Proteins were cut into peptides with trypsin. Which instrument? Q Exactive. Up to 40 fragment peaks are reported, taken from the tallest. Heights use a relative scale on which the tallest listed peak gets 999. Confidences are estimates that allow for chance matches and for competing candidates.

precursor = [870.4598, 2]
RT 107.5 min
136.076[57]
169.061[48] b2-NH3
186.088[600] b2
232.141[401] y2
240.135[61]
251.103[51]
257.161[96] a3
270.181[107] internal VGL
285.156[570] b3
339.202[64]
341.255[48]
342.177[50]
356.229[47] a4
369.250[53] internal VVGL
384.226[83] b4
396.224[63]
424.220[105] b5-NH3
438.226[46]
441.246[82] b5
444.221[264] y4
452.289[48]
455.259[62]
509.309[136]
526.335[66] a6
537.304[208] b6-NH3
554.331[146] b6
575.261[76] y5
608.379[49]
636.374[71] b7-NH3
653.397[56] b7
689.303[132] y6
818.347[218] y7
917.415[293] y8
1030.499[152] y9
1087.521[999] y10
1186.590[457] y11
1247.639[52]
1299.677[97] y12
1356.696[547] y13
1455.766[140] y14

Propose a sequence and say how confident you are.
1) ANVVGLVGLVENMPDGR | almost certain

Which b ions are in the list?
b2, b3, b4, b5, b6 and b7.

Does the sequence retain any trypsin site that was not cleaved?
Count: 0.

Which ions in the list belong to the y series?
y2, y4, y5, y6, y7, y8, y9, y10, y11, y12, y13 and y14.

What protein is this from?
Probable cytosol aminopeptidase (pepA, A1B0H0), residues 340 to 356.